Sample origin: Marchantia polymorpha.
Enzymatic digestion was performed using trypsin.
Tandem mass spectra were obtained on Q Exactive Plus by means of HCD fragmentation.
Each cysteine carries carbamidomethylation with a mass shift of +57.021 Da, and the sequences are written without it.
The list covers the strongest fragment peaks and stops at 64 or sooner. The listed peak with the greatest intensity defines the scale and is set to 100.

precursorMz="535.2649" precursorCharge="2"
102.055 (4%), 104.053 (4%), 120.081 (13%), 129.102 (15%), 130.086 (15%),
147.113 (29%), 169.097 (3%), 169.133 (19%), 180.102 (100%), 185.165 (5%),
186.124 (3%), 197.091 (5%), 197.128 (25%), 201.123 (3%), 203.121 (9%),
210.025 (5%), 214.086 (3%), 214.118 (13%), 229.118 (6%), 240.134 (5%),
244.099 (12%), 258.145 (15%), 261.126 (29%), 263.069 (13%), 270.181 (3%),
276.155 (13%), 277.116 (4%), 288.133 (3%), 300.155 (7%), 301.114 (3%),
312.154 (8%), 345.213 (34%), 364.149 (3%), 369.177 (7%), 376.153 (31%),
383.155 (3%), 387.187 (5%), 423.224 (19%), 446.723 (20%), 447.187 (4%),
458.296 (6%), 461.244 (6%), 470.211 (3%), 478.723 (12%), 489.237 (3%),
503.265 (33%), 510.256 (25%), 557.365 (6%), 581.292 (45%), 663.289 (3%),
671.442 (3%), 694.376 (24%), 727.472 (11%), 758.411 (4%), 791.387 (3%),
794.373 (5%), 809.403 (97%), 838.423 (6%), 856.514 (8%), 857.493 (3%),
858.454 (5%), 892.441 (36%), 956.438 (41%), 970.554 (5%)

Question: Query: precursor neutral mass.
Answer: Applying (m/z − 1.00728) × 2 yields 1068.515 Da.

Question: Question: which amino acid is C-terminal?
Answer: Lysine, symbol K.

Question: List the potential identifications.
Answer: IM[Oxidation]DIASFEK
Probability: 99%

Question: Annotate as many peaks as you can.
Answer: E immonium at 102.055, M immonium at 104.053, F immonium at 120.081, y1-H2O at 129.102, y1-NH3 at 130.086, y1 at 147.113, b2-CH4SO at 197.128, internal-DI-CO at 201.123, internal-DI at 229.118, y2-H2O at 258.145, b2 at 261.126, internal-M[Oxidation]D at 263.069, y2 at 276.155, internal-FE at 277.116, internal-DIA at 300.155, b3-CH4SO at 312.154, internal-SFE at 364.149, b3 at 376.153, internal-DIAS at 387.187, y3 at 423.224, y8-CH4SO++ at 446.723, internal-M[Oxidation]DIA at 447.187, a4 at 461.244, y8-NH3++ at 470.211, y8++ at 478.723, b4 at 489.237, p-CH4SO++ at 503.265, y4 at 510.256, y5 at 581.292, y6 at 694.376, y7-H2O at 791.387, b7 at 794.373, y7 at 809.403, y8-CH4SO at 892.441, y8 at 956.438
Probable co-eluting peptide: VNEGLVIPTK/2 at m/z 535.32, with b2 at 214.118, y3 at 345.213, y4 at 458.296, y5 at 557.365, y7 at 727.472, y8 at 856.514, y9 at 970.554